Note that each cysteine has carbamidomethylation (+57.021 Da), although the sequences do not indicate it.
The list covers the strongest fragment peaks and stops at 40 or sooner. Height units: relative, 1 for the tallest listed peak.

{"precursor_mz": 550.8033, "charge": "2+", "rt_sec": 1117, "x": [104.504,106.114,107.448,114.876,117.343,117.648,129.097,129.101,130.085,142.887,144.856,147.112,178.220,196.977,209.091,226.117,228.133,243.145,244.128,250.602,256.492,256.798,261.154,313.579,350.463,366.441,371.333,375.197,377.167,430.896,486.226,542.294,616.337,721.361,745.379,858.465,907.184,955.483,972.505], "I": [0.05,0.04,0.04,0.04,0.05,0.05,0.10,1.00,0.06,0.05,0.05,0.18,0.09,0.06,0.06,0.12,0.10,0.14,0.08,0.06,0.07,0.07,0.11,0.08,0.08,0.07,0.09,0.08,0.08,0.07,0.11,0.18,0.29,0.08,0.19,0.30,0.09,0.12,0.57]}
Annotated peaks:
ion	m/z
y1 +K	147.112
y2 +N	261.154
y3 +N	375.197
y5 +LQ	616.337
y6 +E	745.379
y7 +L	858.465
y8 +N	972.505
b2 +KN	243.145
y1-18	129.101
y1-17	130.085
y2-17	244.128
y4-17	486.226
y8-17	955.483
b2-17	226.117
prec-17^2	542.294
int(NL)	228.133
Ranking:
1. KNLELQNNK: 0.99
PTMs: none
Calculated monoisotopic mass: 1099.5986 Da
Error: -5.9 ppm
Share of listed intensity explained: 71%
Bonds covered: 7 of 8
Organism: Flavobacterium johnsoniae

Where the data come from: Source organism: Flavobacterium johnsoniae UW101. Recorded for this sample: strain: UW101; material: soluble fraction; extract: SDS-PAGE gel bands, trypsin digest. The enzyme used for digestion was trypsin. Spectra were acquired on Orbitrap Fusion Lumos.